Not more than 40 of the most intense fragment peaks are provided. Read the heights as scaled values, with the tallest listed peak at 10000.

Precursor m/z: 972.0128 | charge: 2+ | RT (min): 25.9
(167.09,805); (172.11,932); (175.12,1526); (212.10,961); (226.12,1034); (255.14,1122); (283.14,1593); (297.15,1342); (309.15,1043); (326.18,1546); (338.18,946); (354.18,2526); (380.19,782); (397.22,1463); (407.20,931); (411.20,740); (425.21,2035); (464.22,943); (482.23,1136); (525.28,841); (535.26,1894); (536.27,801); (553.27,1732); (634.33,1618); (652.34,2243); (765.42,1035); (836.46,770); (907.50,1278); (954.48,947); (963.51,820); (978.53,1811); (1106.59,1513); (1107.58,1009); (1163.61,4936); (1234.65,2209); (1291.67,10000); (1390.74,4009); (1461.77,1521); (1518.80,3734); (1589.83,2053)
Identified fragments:
- 175.12: y1
- 338.18: y2
- 765.42: y7
- 836.46: y8
- 907.50: y9
- 978.53: y10
- 1106.59: y12
- 1163.61: y13
- 1234.65: y14
- 1291.67: y15
- 1390.74: y16
- 1461.77: y17
- 1518.80: y18
- 1589.83: y19
- 212.10: b3
- 283.14: b4
- 354.18: b5
- 425.21: b6
- 482.23: b7
- 553.27: b8
- 652.34: b9
- 407.20: b6-H2O
- 464.22: b7-H2O
- 535.26: b8-H2O
- 634.33: b9-H2O
- 255.14: a4
- 326.18: a5
- 397.22: a6
- 525.28: a8
- 226.12: PGA internal
- 297.15: PGAA internal
- 536.27: b8-H2O iso1
- 1107.58: y12 iso1
Candidate peptides:
- GPGAAAGAVGAGGAAAASGLAVYR | 0.99
Molecular formula: C83H135N27O27 | Error: +4.6 ppm | Bond coverage: 16 of 23 | Source protein: SWI/SNF complex subunit SMARCC1 (Smarcc1, P97496) | Protein positions: 8-31

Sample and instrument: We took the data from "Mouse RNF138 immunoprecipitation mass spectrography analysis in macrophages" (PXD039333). The sample comes from Mus musculus. Recorded for this sample: strain: RAW264.7; material: macrophage cells; extract: co-immunoprecipitate, in-gel tryptic digest. The enzyme used for digestion was trypsin. Peptides were fragmented with HCD and the spectra were recorded on Q Exactive HF.